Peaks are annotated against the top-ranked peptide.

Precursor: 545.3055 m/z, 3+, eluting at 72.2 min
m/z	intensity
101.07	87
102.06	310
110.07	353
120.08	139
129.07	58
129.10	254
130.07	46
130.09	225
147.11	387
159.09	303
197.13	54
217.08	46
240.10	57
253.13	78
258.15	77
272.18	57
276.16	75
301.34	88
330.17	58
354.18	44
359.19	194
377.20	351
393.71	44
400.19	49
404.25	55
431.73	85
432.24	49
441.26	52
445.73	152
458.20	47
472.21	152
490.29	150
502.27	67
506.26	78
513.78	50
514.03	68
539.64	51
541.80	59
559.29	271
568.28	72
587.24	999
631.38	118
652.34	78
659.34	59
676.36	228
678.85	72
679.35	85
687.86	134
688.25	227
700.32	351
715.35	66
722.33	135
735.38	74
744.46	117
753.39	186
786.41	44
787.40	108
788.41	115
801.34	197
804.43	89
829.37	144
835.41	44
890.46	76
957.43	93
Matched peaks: 147.11 = y1 | 404.25 = y4 | 631.38 = y6 | 744.46 = y7 | 441.26 = y8++ | 652.34 = b6 | 753.39 = b7 | 377.20 = b7++ | 890.46 = b8 | 445.73 = b8++ | 502.27 = b9++ | 559.29 = b10++ | 659.34 = b12++ | 687.86 = b13++ | 129.10 = y1-H2O | 130.09 = y1-NH3 | 735.38 = b7-H2O | 678.85 = b13-H2O++ | 679.35 = b13-NH3++ | 197.13 = a2 | 539.64 = prec-NH3+++ | 258.15 = internal-GVT | 101.07 = immonium Q | 110.07 = immonium H
Candidate sequences:
1) [Gln->pyro-Glu]-QIDRGVTHLNISGLK, probability 99%
Modifications: cyclisation to pyroglutamate on the N-terminus | Molecular formula: C71H120N22O22 | Theoretical neutral mass: 1632.8948 Da | Precursor error: -0.1 ppm | Share of listed intensity explained: 39% | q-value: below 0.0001 | Protein: Prolow-density lipoprotein receptor-related protein 1 (Lrp1, Q91ZX7) | Species: Mus musculus | Observed mass: 1632.895 Da | Order taken from the database: Q1-V6
Further peaks fit a co-eluting peptide: READDLEQWITEK (3+, m/z 544.93): 276.16 = y2 | 472.21 = b4 | 490.29 = y4 | 587.24 = b5 | 676.36 = y5 | 700.32 = b6 | 804.43 = y6 | 829.37 = b7 | 957.43 = b8

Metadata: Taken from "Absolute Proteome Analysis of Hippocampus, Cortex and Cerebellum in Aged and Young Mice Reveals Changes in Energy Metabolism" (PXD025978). Source species: Mus musculus. Recorded for this sample: strain: C57BL/10J; extract: SDS lysate, MED FASP LysC and trypsin digest. The digesting enzyme was trypsin. Instrument = Q Exactive HF; fragmentation = HCD.